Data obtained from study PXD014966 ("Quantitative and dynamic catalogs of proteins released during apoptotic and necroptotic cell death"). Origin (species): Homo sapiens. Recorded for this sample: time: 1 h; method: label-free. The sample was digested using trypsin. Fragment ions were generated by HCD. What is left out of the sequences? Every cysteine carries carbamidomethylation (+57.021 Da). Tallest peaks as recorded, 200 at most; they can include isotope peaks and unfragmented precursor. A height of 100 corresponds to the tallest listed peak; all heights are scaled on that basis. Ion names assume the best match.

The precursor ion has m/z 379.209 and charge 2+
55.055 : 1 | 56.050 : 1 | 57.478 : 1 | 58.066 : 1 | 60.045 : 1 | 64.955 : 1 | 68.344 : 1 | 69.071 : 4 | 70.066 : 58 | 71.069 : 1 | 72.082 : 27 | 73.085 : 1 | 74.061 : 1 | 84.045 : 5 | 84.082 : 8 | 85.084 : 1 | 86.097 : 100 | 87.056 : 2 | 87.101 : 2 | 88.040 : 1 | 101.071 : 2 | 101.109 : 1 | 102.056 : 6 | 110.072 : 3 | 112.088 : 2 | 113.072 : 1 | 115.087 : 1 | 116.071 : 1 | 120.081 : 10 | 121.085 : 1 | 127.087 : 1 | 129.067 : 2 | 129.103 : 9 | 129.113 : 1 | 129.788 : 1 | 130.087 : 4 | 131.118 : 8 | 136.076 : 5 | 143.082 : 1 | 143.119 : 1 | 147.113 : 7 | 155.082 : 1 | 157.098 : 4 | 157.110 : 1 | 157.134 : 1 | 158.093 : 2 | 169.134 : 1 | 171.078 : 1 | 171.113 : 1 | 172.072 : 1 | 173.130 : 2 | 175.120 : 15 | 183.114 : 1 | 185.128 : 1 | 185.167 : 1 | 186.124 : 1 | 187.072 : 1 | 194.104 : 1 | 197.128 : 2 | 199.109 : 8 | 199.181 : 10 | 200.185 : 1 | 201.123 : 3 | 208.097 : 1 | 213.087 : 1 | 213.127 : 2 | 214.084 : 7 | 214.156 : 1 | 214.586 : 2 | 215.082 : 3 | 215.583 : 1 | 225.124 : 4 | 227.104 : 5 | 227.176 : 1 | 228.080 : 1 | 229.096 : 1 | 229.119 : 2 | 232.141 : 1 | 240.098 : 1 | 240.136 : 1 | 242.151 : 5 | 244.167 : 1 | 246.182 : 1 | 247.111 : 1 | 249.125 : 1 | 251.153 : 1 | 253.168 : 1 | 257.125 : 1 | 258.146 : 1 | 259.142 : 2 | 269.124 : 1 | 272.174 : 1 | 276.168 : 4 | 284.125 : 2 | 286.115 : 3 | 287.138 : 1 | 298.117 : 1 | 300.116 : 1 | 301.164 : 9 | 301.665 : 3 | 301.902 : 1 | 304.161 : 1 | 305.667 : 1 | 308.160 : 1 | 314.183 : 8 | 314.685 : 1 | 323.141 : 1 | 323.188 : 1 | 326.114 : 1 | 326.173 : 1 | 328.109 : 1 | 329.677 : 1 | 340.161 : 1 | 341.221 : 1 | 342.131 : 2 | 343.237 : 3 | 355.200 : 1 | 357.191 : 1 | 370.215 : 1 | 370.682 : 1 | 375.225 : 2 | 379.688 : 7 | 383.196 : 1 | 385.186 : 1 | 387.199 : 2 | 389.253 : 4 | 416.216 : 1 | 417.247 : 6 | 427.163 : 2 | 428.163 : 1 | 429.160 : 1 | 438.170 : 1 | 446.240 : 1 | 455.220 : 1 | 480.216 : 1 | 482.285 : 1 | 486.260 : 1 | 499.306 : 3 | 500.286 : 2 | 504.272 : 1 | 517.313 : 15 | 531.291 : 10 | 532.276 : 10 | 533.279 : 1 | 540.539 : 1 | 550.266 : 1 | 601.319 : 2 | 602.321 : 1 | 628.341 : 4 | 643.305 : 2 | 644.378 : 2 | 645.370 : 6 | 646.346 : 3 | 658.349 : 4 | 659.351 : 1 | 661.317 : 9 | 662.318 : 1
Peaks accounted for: 147.113 (y1 +K), 246.182 (y2 +V), 375.225 (y3 +E), 601.319 (y5 +EP), 301.164 (y5++), 658.349 (y6 +G), 329.677 (y6++), 157.098 (b2 +VG), 383.196 (b4 +EP), 130.087 (y1-NH3), 129.103 (a2), 258.146 (a3), 355.200 (a4), 284.125 (GEP internal), 308.160 (PEV-H2O internal), 326.173 (PEV internal), 70.066 (Imm-P), 72.082 (Imm-V), 84.045 (Imm-E-H2O), 84.082 (Imm-K-NH3), 101.109 (Imm-K), 102.056 (Imm-E), 71.069 (Imm-P iso1), 73.085 (Imm-V iso1), 85.084 (Imm-K-NH3 iso1), 301.665 (y5++ iso1), 602.321 (y5 iso1), 659.351 (y6 iso1)
Possible peptides:
  VGEPEVK [strong, 85%]
  something unlisted [very weak, 15%]
Monoisotopic mass: 756.4018 Da; Share of listed intensity explained: 29%; Protein: Box C/D snoRNA protein 1 (ZNHIT6, Q9NWK9); Residues: 132-138; Neutral mass: 756.403 Da; Residues the ladder does not order: E3-P4